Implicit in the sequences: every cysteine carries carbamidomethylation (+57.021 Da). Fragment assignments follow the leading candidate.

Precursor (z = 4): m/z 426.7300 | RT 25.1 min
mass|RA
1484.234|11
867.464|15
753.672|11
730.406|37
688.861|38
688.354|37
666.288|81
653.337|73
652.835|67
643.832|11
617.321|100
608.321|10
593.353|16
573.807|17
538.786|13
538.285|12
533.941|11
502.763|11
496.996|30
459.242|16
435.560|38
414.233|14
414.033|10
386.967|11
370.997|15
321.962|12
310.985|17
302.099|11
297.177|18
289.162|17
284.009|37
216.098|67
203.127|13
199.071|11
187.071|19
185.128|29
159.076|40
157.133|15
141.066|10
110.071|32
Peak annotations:
* 593.35 = y5
* 297.18 = y5^2+
* 730.41 = y6 +H
* 867.46 = y7 +H
* 502.76 = y8^2+ +H
* 538.29 = y9^2+ +A
* 573.81 = y10^2+ +A
* 617.32 = y11^2+ +S
* 652.84 = y12^2+ +A
* 435.56 = y12^3+
* 688.35 = y13^2+ +A
* 459.24 = y13^3+
* 216.10 = b2 +SQ
* 608.32 = y11-H2O^2+
* 643.83 = y12-H2O^2+
* 199.07 = b2-NH3
* 141.07 = internal AS-H2O
* 157.13 = internal LA-CO
* 159.08 = internal AS
* 185.13 = internal LA
* 110.07 = imm. H
* 538.79 = y9^2+ M+1
* 653.34 = y12^2+ M+1
* 688.86 = y13^2+ M+1
Possible sequences:
#1 SQLAASAAHHHHLAPR [0.90]
Chemical formula: C73H114N28O20 | Intensity explained: 70% | Protein: Transcription initiation factor TFIID subunit 4 (TAF4, O00268) | Location: 31-46 | Species: Homo sapiens | Observed mass: 1702.891 Da

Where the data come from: Sample origin: Homo sapiens. Method used for fragmentation: HCD.